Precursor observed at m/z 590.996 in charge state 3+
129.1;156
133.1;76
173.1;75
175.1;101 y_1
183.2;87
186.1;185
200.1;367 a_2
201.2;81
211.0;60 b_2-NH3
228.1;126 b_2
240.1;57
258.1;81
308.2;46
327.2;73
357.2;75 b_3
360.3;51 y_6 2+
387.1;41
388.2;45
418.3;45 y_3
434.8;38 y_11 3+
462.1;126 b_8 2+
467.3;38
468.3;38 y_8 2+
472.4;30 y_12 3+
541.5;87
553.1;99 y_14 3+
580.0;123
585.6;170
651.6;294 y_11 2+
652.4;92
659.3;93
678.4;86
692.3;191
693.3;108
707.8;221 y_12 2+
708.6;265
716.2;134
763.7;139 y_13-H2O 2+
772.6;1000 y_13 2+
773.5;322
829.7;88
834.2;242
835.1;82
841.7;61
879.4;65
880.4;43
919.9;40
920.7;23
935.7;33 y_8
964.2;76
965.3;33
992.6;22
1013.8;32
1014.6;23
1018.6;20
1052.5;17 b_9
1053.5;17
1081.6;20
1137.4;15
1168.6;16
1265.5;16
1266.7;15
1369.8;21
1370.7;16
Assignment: NLELPRLSETSIKDR
Probability correct: 0.99
Other candidates: none found
Mods: none | Formula: C75H131N23O26 | Monoisotopic mass: 1769.9636 Da | Share of listed intensity explained: 44% | Bond coverage: 9 of 14 | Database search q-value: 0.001 | Protein match: LIM domain and actin-binding protein 1 (Lima1, Q9ERG0) | Taxon: Mus musculus | Neutral mass: 1769.966 Da | Order taken from the database: P5-L7, T10-I12, K13-D14

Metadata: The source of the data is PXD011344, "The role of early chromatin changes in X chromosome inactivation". The sample derives from Mus musculus. Experimental condition: strain: TX1072 female embryonic stem cell line or derived clone; material: embryonic stem cell nuclear extract; extract: anti-FLAG immunoprecipitation, on-bead digest. Protease used: trypsin. Run on Orbitrap Fusion, fragmented with HCD. Expect fragment mass errors of up to 0.5 m/z.